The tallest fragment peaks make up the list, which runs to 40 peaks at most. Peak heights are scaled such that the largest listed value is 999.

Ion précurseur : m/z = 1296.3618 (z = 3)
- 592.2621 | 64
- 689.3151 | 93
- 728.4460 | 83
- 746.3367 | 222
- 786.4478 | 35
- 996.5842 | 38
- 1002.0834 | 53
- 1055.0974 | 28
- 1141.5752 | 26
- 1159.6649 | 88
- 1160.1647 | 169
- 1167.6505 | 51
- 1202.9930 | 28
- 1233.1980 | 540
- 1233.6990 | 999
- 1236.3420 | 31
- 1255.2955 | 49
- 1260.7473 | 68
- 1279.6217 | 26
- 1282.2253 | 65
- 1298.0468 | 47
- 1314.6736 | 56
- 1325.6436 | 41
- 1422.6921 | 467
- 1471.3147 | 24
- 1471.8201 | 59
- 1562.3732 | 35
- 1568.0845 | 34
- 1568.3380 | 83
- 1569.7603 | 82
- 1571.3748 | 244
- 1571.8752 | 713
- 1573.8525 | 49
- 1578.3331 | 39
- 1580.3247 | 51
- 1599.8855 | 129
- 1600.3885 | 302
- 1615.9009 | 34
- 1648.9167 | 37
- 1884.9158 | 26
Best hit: LPPHLAVPPPGAIPPALHLNPAFFPPPNATVGPPPDTY (prob. 90%)
Mods: none | Formula: C188H276N44O46 | Calculated mass: 3886.0610 Da | Mass error: +0.7 ppm | Protein: Cleavage and polyadenylation specificity factor subunit 7 (Cpsf7, Q8BTV2) | Protein positions: 273-310 | Protein's organism: Mus musculus | Observed mass: 3886.064 Da | Order taken from the database: L1-V7, P8-I13, P14-N20, P21-F23, P26-A29, T30-V31, P34-Y38
Explained peaks:
mz,ion
592.26,y5+
689.32,y6+
728.45,b7+
746.34,y7+
1002.08,b20++
1159.66,b23++
1160.16,b23++ M+1
1233.20,b24++
1233.70,b24++ M+1
1260.75,b13+
1325.64,y13+
1422.69,y14+
1471.31,b29++
1471.82,b29++ M+1
1562.37,b31-H2O++
1569.76,y15+
1571.37,b31++
1571.88,b31++ M+1
1580.32,y31++
1599.89,b32++
1600.39,b32++ M+1
1884.92,y18+

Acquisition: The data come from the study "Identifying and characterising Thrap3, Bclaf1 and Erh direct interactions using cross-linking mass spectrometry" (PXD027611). Species of origin: Mus musculus. Sample conditions: strain: mouse embryonic stem cells; material: nuclear extract; treatment: DSSO cross-linking; extract: anti-ARID1A immunoprecipitation, high-pH reversed-phase fractionated. The protease here was trypsin. How were the spectra acquired? On Orbitrap Fusion Lumos, using CID.